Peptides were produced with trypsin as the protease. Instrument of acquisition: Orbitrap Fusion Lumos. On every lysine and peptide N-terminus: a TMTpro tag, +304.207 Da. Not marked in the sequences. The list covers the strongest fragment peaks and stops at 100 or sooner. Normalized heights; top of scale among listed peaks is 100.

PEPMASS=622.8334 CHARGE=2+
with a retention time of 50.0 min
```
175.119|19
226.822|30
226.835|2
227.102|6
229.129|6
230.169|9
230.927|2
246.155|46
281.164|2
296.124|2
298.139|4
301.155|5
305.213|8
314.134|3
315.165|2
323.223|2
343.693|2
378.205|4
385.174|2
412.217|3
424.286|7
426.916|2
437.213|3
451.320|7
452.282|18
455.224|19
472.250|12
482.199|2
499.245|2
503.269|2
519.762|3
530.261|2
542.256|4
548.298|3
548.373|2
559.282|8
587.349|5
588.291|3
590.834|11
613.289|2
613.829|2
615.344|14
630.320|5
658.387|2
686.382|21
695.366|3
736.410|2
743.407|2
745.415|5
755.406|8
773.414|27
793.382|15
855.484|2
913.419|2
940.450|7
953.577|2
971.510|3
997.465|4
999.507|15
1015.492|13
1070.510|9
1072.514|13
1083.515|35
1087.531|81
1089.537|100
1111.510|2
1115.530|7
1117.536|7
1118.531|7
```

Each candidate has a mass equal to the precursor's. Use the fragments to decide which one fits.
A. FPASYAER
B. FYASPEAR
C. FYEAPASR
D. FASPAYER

B
Matched b and y fragment ions: 3 for A, 11 for B, 5 for C and 3 for D.

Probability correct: 0.99
Peaks accounted for: 246.155 = y2 | 773.414 = b4 | 686.382 = b3 | 175.119 = y1 | 455.224 = y4-NH3 | 452.282 = b1 | 793.382 = y7 | 999.507 = b6 | 615.344 = b2 | 472.250 = y4 | 559.282 = y5 | 305.213 = intact tag | 755.406 = b4-H2O | 424.286 = a1 | 229.129 = y2-NH3 | 587.349 = a2 | 745.415 = a4 | 630.320 = y6 | 542.256 = y5-NH3 | 298.139 = int PEA | 971.510 = a6 | 314.134 = int SPE | 658.387 = a3 | 613.829 = precursor-H2O++ | 613.289 = y6-NH3 | 385.174 = int ASPE | 296.124 = int SPE-H2O